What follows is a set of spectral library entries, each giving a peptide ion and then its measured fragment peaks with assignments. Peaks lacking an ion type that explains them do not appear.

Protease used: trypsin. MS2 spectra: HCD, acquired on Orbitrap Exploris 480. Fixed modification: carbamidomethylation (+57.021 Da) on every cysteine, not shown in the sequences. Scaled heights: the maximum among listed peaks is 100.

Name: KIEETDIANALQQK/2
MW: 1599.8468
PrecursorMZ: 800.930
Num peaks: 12
129.102 100 y1-H2O
147.113 39 y1
258.144 23 y2-NH3
343.235 14 a3
716.351 14 b6
772.431 17 y7
792.421 37 precursor-NH3²⁺
996.497 20 b9-H2O
1085.555 15 b10
1101.586 16 y10
1359.675 33 y12
1472.758 14 y13
Estimated confidence: almost certain